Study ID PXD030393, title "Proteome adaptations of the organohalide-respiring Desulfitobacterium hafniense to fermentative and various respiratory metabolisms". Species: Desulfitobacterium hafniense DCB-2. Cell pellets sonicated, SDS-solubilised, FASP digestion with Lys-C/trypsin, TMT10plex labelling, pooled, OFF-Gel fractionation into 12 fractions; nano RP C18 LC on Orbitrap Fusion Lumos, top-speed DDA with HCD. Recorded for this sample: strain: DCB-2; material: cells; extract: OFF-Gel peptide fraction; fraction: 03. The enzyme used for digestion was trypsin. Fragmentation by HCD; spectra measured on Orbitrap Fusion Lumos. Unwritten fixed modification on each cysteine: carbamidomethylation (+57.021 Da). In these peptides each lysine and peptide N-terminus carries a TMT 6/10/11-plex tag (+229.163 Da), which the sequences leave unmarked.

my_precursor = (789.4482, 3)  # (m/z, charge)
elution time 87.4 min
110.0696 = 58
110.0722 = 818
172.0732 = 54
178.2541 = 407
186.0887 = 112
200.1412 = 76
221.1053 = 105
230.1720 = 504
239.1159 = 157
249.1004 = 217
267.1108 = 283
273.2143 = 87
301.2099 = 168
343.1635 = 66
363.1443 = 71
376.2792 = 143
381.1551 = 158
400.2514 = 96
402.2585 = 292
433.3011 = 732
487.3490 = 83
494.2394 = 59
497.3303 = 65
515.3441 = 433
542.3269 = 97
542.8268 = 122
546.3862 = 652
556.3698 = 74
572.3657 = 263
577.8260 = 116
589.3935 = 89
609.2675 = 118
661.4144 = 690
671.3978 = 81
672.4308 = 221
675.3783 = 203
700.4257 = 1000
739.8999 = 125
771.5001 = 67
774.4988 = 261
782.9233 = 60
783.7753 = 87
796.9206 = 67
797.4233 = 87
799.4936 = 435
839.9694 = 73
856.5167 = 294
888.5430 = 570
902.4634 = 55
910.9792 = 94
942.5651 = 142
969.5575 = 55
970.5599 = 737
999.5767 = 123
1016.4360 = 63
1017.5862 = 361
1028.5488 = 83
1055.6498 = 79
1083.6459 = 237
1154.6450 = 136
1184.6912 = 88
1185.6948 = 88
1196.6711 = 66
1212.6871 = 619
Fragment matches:
m/z 110.0722: imm(H)
m/z 172.0732: GN internal
m/z 186.0887: GQ internal
m/z 230.1720: tag ion
m/z 239.1159: EH-CO internal
m/z 249.1004: EH-H2O internal
m/z 267.1108: EH internal
m/z 273.2143: a1
m/z 301.2099: b1
m/z 343.1635: NIN[Deamidated] internal
m/z 363.1443: HEN-H2O internal
m/z 376.2792: y1
m/z 381.1551: HEN internal
m/z 402.2585: b2
m/z 433.3011: y2
m/z 487.3490: a3
m/z 494.2394: NLEH internal
m/z 497.3303: b3-H2O
m/z 515.3441: b3
m/z 546.3862: y3
m/z 572.3657: b4
m/z 577.8260: y8(2+)
m/z 661.4144: y4
m/z 672.4308: a5
m/z 675.3783: b11(2+)
m/z 700.4257: b5
m/z 739.8999: b12(2+)
m/z 771.5001: a6
m/z 774.4988: y5
m/z 783.7753: prec-NH3(3+)
m/z 796.9206: b13(2+)
m/z 797.4233: b13(2+) iso1
m/z 799.4936: b6
m/z 856.5167: b7
m/z 888.5430: y6
m/z 902.4634: b15-NH3(2+)
m/z 910.9792: b15(2+)
m/z 942.5651: a8
m/z 970.5599: b8
m/z 999.5767: y7-H2O
m/z 1017.5862: y7
m/z 1055.6498: a9
m/z 1083.6459: b9
m/z 1154.6450: y8
m/z 1184.6912: a10
m/z 1185.6948: a10 iso1
m/z 1212.6871: b10
Top candidate: ATIGQVGNLEHENIN[Deamidated]IGK, probability 0.99
Elemental formula: C97[13C]8H174N26[15N]2O33; Calculated monoisotopic mass: 2365.3007 Da; Mass error: +9.3 ppm; Matched intensity: 88%; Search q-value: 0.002; Measured neutral mass: 2365.323 Da; Stretches of unproven order: none